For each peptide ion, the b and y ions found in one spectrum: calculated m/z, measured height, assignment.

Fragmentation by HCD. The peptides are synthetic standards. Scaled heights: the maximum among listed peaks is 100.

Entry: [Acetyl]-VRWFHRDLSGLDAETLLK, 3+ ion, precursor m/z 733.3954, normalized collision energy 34
- 147.11: 53 = y_1
- 260.20: 37 = y_2
- 298.19: 6 = b_2
- 373.28: 6 = y_3
- 474.33: 11 = y_4
- 520.26: 17 = b_7++
- 648.83: 14 = b_10++
- 674.41: 6 = y_6
- 705.38: 12 = b_11++
- 762.89: 100 = b_12++
- 798.41: 30 = b_13++
- 862.93: 57 = b_14++
- 913.45: 59 = b_15++
- 969.99: 41 = b_16++
- 1026.54: 17 = b_17++

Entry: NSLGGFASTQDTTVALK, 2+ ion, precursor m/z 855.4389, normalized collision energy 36
- 147.11: 36 = y_1
- 202.08: 100 = b_2
- 260.20: 27 = y_2
- 315.17: 54 = b_3
- 331.23: 57 = y_3
- 372.19: 10 = b_4
- 429.21: 2 = b_5
- 430.30: 30 = y_4
- 531.35: 25 = y_5
- 576.28: 3 = b_6
- 632.40: 34 = y_6
- 647.31: 2 = b_7
- 747.42: 21 = y_7
- 875.48: 14 = y_8
- 976.53: 23 = y_9
- 1063.56: 35 = y_10
- 1134.60: 31 = y_11
- 1281.67: 7 = y_12
- 1338.69: 7 = y_13
- 1395.71: 16 = y_14

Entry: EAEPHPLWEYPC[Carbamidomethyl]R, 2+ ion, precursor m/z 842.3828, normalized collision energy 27
- 175.12: 4 = y_1
- 432.20: 12 = y_3
- 560.77: 4 = y_8++
- 564.24: 31 = b_5
- 595.27: 12 = y_4
- 629.30: 7 = y_9++
- 677.82: 73 = y_10++
- 724.31: 9 = y_5
- 742.34: 8 = y_11++
- 774.38: 7 = b_7
- 777.86: 10 = y_12++
- 910.39: 12 = y_6
- 1023.47: 4 = y_7
- 1089.50: 8 = b_9
- 1120.52: 100 = y_8
- 1252.56: 7 = b_10
- 1354.64: 9 = y_10

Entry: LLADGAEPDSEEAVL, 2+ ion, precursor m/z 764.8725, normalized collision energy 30
- 132.10: 18 = y_1
- 227.18: 40 = b_2
- 231.17: 52 = y_2
- 298.21: 12 = b_3
- 413.24: 17 = b_4
- 470.26: 13 = b_5
- 541.30: 25 = b_6
- 670.34: 100 = b_7
- 859.40: 11 = y_8
- 882.42: 20 = b_9
- 969.45: 15 = b_10
- 1098.49: 52 = b_11
- 1227.54: 47 = b_12
- 1298.57: 38 = b_13

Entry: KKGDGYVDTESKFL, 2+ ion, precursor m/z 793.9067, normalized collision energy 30
- 257.20: 14 = b_2
- 279.17: 24 = y_2
- 407.27: 15 = y_3
- 429.25: 17 = b_4
- 486.27: 5 = b_5
- 494.30: 11 = y_4
- 547.26: 6 = b_10++
- 590.78: 6 = b_11++
- 623.34: 5 = y_5
- 649.33: 11 = b_6
- 654.83: 71 = b_12++
- 724.39: 8 = y_6
- 728.36: 100 = b_13++
- 729.86: 11 = y_13++
- 748.40: 18 = b_7
- 839.41: 6 = y_7
- 863.43: 21 = b_8
- 964.47: 8 = b_9
- 1093.52: 27 = b_10
- 1158.57: 9 = y_10
- 1180.55: 23 = b_11
- 1308.64: 11 = b_12
- 1330.62: 8 = y_12

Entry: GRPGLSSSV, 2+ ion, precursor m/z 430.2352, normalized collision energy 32
- 118.09: 91 = y_1
- 205.12: 100 = y_2
- 214.13: 42 = b_2
- 241.15: 7 = b_5++
- 284.66: 20 = b_6++
- 292.15: 5 = y_3
- 328.18: 4 = b_7++
- 368.20: 11 = b_4
- 371.70: 7 = b_8++
- 481.29: 62 = b_5
- 568.32: 74 = b_6
- 646.34: 13 = y_7
- 655.35: 85 = b_7
- 742.38: 78 = b_8

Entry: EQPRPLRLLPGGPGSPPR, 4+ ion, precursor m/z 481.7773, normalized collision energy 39
- 175.12: 42 = y_1
- 185.12: 11 = y_3++
- 228.63: 2 = y_4++
- 258.11: 5 = b_2
- 272.17: 31 = y_2
- 305.67: 20 = y_6++
- 334.18: 2 = y_7++
- 369.22: 63 = y_3
- 411.22: 2 = y_9++
- 439.25: 9 = b_7++
- 456.26: 38 = y_4
- 495.80: 5 = b_8++
- 511.26: 3 = b_4
- 513.28: 100 = y_5
- 552.34: 13 = b_9++
- 556.33: 30 = y_16+++
- 599.02: 2 = y_17+++
- 600.86: 1 = b_10++
- 610.33: 10 = y_6
- 629.37: 22 = b_11++
- 657.89: 98 = b_12++
- 658.89: 15 = y_13++
- 667.35: 3 = y_7
- 707.42: 10 = y_14++
- 724.37: 6 = y_8
- 734.92: 13 = b_14++
- 821.43: 4 = y_9
- 990.58: 2 = b_8

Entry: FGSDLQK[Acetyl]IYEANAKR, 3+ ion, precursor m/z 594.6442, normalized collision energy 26
- 175.12: 4 = y_1
- 205.10: 22 = b_2
- 280.17: 5 = y_5++
- 292.13: 4 = b_3
- 303.21: 1 = y_2
- 344.69: 2 = y_6++
- 407.16: 6 = b_4
- 409.71: 10 = b_7++
- 426.22: 13 = y_7++
- 482.76: 10 = y_8++
- 488.29: 6 = y_4
- 520.24: 1 = b_5
- 559.33: 14 = y_5
- 567.82: 20 = y_9++
- 631.85: 23 = y_10++
- 648.30: 2 = b_6
- 688.37: 42 = y_6
- 745.90: 27 = y_12++
- 789.42: 62 = y_13++
- 817.93: 100 = y_14++
- 851.44: 43 = y_7
- 931.49: 9 = b_8
- 964.52: 14 = y_8
- 1134.63: 7 = y_9